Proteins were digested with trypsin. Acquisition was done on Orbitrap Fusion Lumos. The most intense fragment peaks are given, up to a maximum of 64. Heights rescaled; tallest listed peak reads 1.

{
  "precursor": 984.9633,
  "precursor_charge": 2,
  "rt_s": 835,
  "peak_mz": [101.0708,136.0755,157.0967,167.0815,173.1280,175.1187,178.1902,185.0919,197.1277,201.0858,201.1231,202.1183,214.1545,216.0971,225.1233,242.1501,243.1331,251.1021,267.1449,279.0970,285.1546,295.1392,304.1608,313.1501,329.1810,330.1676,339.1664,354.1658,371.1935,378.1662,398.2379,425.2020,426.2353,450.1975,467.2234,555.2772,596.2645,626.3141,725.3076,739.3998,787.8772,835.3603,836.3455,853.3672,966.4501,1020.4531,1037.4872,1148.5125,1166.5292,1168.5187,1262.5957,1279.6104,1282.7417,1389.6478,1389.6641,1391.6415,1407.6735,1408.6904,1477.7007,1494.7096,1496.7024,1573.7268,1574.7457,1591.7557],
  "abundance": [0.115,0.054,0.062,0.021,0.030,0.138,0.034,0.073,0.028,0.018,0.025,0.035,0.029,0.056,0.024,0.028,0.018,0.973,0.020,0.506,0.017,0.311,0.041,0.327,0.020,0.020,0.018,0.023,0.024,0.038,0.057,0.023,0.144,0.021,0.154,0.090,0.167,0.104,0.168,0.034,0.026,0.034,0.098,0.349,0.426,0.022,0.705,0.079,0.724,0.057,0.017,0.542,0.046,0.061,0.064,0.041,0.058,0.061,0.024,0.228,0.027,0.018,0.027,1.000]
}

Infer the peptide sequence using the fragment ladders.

Precursor at m/z 984.9633 and 2+, hence neutral mass 1967.912 Da.

We read the y series from the C-terminus, starting from water plus a proton (19.018):
y1 175.1187: +156.1009 = R
y2 304.1608: +129.0421 = E
y3 467.2234: +163.0626 = Y
y4 596.2645: +129.0411 = E
y5 725.3076: +129.0431 = E
y6 853.3672: +128.0596 = Q
y7 966.4501: +113.0829 = L/I
y8 1037.4872: +71.0371 = A
y9 1166.5292: +129.0420 = E
y10 1279.6104: +113.0812 = L/I
y11 1407.6735: +128.0631 = Q
y12 1494.7096: +87.0361 = S
y13 1591.7557: +97.0461 = P
Gap between the last y ion and the whole peptide (MH+): 377.16 = a stretch of undetermined residues

b ions, from the N-terminus, starting at a proton (1.007):
b2 279.0970: +278.0897 = perhaps D + Y, or F + M, or M + M(+15.99) (order unknown)
b3 378.1662: +99.0692 = V

Putting the steps together: <gap 278.0897>VPSQLEALQEEYER. This is not a full sequence. Each L may be isoleucine.

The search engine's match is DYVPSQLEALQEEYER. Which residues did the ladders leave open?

DY weighs 278.090, for the gap of 278.0897.
Calculated mass 1967.911 Da; observed 1967.912 Da.

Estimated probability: 99%
What each peak is: 101.0708 (Q immonium), 136.0755 (Y immonium), 157.0967 (internal PS-CO), 167.0815 (internal PS-H2O), 175.1187 (y1), 185.0919 (internal PS), 197.1277 (internal VP), 201.0858 (internal EA), 214.1545 (internal QL-CO), 216.0971 (internal SQ), 225.1233 (internal LE-H2O), 242.1501 (internal QL), 243.1331 (internal LE), 251.1021 (a2), 279.0970 (b2), 295.1392 (internal PSQ-H2O), 304.1608 (y2), 313.1501 (internal PSQ), 329.1810 (internal SQL), 371.1935 (internal QLE), 378.1662 (b3), 426.2353 (internal PSQL), 450.1975 (y3-NH3), 467.2234 (y3), 555.2772 (internal PSQLE), 596.2645 (y4), 626.3141 (internal PSQLEA), 725.3076 (y5), 835.3603 (y6-H2O), 836.3455 (y6-NH3), 853.3672 (y6), 966.4501 (y7), 1020.4531 (y8-NH3), 1037.4872 (y8), 1148.5125 (y9-H2O), 1166.5292 (y9), 1262.5957 (y10-NH3), 1279.6104 (y10), 1389.6641 (y11-H2O), 1407.6735 (y11), 1494.7096 (y12), 1591.7557 (y13)